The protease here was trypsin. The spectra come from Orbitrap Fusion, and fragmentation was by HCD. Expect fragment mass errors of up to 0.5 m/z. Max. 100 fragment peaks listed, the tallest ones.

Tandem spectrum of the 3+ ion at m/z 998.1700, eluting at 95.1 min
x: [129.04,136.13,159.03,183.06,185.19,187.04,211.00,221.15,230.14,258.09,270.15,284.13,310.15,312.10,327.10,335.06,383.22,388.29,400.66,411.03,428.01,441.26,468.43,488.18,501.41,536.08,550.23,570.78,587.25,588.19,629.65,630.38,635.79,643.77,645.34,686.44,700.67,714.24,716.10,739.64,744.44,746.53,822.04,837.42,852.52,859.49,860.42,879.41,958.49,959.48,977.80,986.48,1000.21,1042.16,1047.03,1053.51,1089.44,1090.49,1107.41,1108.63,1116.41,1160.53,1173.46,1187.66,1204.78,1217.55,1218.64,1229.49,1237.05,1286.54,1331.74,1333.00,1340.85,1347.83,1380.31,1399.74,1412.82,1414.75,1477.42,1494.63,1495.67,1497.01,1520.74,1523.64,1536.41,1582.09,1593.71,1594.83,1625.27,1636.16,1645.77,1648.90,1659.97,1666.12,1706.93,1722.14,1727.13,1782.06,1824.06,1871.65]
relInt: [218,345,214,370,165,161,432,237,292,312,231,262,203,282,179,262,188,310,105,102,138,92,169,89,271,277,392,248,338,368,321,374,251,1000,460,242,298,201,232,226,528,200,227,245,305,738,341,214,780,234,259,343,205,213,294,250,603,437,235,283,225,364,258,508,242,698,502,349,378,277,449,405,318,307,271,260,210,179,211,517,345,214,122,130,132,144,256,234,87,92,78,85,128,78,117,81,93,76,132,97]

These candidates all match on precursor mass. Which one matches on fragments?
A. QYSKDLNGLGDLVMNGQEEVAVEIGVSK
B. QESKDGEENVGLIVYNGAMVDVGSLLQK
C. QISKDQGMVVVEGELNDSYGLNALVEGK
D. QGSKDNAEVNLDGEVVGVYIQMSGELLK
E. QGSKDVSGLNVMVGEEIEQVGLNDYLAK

Result: B, QESKDGEENVGLIVYNGAMVDVGSLLQK. Matched b and y fragment ions: 4 for A, 22 for B, 6 for C, 5 for D and 4 for E.

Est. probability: 99%
Fragment ions:
- y3 +LQK, 388.29
- y4 +L, 501.41
- y6 +GS, 645.34
- y7 +V, 744.44
- y8 +D, 859.49
- y9 +V, 958.49
- y10 +M, 1089.44
- y11 +A, 1160.53
- y12 +G, 1217.55
- y13 +N, 1331.74
- y14 +Y, 1494.63
- y15 +V, 1593.71
- y16 +I, 1706.93
- b2 +QE, 258.09
- b10, 1116.41
- b11 +G, 1173.46
- b11(2+), 587.25
- b12 +L, 1286.54
- b12(2+), 643.77
- b13 +I, 1399.74
- b13(2+), 700.67
- y1-H2O, 129.04
- b3-H2O, 327.10
- b16-H2O(2+), 879.41
- b27-H2O(2+), 1414.75
- a2, 230.14
- y5 or b5, 588.19
- Y immonium, 136.13
- y8 M+1, 860.42
- y9 M+1, 959.48
- y10 M+1, 1090.49
- y12 M+1, 1218.64
- y14 M+1, 1495.67
- y15 M+1, 1594.83